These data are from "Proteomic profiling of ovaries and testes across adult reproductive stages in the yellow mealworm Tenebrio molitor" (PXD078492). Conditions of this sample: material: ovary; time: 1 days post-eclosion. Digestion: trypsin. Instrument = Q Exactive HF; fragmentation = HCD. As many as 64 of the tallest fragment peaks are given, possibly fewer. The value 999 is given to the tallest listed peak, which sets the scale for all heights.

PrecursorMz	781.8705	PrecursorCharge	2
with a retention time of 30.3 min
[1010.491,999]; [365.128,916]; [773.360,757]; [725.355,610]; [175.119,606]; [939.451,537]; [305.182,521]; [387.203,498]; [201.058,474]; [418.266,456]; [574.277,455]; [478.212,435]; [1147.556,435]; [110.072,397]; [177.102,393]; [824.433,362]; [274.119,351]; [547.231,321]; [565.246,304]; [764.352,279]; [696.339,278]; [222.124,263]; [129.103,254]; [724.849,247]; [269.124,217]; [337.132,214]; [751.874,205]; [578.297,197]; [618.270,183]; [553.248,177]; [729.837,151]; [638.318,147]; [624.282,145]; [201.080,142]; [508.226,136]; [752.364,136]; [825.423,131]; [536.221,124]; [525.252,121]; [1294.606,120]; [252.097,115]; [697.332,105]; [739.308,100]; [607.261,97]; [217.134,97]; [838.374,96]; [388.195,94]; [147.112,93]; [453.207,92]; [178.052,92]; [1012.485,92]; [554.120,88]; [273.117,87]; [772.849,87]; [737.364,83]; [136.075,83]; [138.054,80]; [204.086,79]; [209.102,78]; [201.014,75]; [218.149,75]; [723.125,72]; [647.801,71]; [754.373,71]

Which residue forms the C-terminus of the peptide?
R, that is, arginine.

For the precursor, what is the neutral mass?
Multiplying (m/z − 1.00728) by 2 gives a neutral mass of 1561.726 Da.

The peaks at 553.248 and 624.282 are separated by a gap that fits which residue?
The residue matching the gap of 71.034 is alanine (A), residue mass 71.037.

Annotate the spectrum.
- 175.12: y1 +R
- 453.21: y3 +YD
- 638.32: y5 +GK
- 725.36: y6 +S
- 824.43: y7 +V
- 939.45: y8 +D
- 1010.49: y9 +A
- 1147.56: y10 +H
- 574.28: y10++
- 1294.61: y11 +F
- 647.80: y11++
- 696.34: y12++ +P
- 724.85: y13++ +G
- 269.12: b3 +NGP
- 553.25: b5 +FH
- 624.28: b6 +A
- 739.31: b7 +D
- 838.37: b8 +V
- 273.12: y2-NH3
- 252.10: b3-NH3
- 536.22: b5-NH3
- 607.26: b6-NH3
- 525.25: a5
- 773.36: p-NH3++
- 209.10: int HA
- 110.07: Imm-H
- 136.08: Imm-Y

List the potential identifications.
#1 NGPFHADVSGKYDR | 0.99

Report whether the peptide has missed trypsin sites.
1; cleavage was missed after K11.

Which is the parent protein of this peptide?
Attacin C-terminal domain-containing protein (GEV33_015175, A0A8J6H4K0), residues 127 to 140; the same sequence is also encoded elsewhere (other genes: 3).